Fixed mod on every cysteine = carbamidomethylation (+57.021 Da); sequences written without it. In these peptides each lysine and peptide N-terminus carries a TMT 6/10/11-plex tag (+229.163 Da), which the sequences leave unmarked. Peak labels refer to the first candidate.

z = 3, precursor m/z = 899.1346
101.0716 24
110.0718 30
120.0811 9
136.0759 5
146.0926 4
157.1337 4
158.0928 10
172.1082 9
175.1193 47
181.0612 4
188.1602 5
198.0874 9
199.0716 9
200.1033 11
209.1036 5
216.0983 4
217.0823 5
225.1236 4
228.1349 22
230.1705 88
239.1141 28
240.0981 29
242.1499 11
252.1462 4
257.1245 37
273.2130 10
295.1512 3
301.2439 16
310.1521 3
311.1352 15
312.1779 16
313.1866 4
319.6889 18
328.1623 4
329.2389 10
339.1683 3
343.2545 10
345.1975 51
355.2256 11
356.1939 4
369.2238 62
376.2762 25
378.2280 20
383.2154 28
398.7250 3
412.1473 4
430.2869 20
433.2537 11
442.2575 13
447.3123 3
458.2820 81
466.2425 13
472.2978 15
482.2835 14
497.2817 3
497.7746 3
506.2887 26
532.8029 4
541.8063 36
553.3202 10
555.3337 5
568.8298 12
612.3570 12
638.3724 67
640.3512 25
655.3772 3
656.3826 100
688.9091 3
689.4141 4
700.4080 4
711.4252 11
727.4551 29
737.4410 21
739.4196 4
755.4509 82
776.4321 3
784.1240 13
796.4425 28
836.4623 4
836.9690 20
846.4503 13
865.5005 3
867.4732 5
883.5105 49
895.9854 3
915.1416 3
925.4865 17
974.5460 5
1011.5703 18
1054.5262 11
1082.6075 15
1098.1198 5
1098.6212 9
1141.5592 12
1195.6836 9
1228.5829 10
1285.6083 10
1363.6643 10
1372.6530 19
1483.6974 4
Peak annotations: 101.0716 Imm-Q | 110.0718 Imm-H | 158.0928 y1-NH3 | 172.1082 int QA-CO | 175.1193 y1 | 198.0874 int QS-H2O | 199.0716 int SE-H2O | 200.1033 int QA | 209.1036 int AH | 216.0983 int QS | 217.0823 int SE | 228.1349 int VQ | 230.1705 cleaved tag | 242.1499 int LQ | 257.1245 int QQ | 295.1512 y2-NH3 | 312.1779 y2 | 313.1866 int QAL | 328.1623 int QQA | 345.1975 b1 | 356.1939 int VQQ | 383.2154 y3 | 398.7250 y8²⁺ | 430.2869 a2 | 458.2820 b2 | 482.2835 y4 | 553.3202 y5 | 555.3337 b3 | 638.3724 b4-H2O | 640.3512 y6 | 656.3826 b4 | 727.4551 a5 | 737.4410 b5-H2O | 739.4196 y7 | 755.4509 b5 | 796.4425 y8 | 865.5005 b6-H2O | 883.5105 b6 | 925.4865 y9 | 1011.5703 b7 | 1054.5262 y10 | 1082.6075 b8 | 1141.5592 y11 | 1195.6836 b9 | 1228.5829 y12 | 1285.6083 y13 | 1372.6530 y14
Candidate sequences:
* DLPTVQQALQSGSSEEGVSAVAHR, probability 99%
Modified residues: only the fixed ones
Molecular formula: C110[13C]4H188N33[15N]O41
Error: +1.6 ppm
Explained intensity: 66%
Cleavages seen: 23 of 23
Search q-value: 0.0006
From protein: V-type proton ATPase subunit a (Tcirg1, Q91W06)
Location: 329-352

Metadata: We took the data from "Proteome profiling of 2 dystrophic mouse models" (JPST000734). Derived from Mus musculus. The sample: strain: C57BL/6 background; material: tibialis anterior muscle; health: mixed: healthy and Duchenne muscular dystrophy models; time: 80 weeks of age; multiplexed genotypes: wild type, mdx, mdx52 (3 mice each); fraction: IEF fraction 57. Protease for the digest: trypsin. MS/MS on Q Exactive, fragmentation by HCD.